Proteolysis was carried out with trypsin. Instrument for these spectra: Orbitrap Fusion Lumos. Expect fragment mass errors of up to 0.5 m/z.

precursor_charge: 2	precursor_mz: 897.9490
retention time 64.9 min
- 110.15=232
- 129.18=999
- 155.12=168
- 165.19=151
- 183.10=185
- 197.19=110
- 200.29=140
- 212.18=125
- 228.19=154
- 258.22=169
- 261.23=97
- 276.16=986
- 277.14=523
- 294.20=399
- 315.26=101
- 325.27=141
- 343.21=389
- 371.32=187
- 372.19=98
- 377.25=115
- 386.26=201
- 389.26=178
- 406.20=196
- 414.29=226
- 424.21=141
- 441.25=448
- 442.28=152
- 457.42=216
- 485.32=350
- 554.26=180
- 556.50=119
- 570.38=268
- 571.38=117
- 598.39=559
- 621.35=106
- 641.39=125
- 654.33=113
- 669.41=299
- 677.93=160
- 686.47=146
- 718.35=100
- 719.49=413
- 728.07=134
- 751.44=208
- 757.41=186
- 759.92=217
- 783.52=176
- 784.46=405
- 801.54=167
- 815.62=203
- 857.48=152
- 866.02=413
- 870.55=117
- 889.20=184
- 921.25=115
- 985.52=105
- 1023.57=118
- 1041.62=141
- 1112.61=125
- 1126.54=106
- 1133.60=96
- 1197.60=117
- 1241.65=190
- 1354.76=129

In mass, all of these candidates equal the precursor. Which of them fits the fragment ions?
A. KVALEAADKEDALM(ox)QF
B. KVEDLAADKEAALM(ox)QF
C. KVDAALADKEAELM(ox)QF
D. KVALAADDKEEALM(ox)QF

Answer: C (KVDAALADKEAELM(ox)QF). Counting the matched b and y ions gives 13 for A, 14 for B, 21 for C and 14 for D.

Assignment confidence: 99%
Labelled peaks: 294.20 -> y2, 441.25 -> y3, 554.26 -> y4, 1126.54 -> y9, 1197.60 -> y10, 228.19 -> b2, 343.21 -> b3, 414.29 -> b4, 485.32 -> b5, 598.39 -> b6, 669.41 -> b7, 784.46 -> b8, 1041.62 -> b10, 1112.61 -> b11, 1241.65 -> b12, 621.35 -> b12++, 1354.76 -> b13, 677.93 -> b13++, 751.44 -> b14++, 815.62 -> b15++, 276.16 -> y2-H2O, 424.21 -> y3-NH3, 325.27 -> b3-H2O, 1023.57 -> b10-H2O, 200.29 -> a2, 315.26 -> a3, 386.26 -> a4, 570.38 -> a6, 641.39 -> a7, 889.20 -> parent-H2O++, 442.28 -> y3 M+1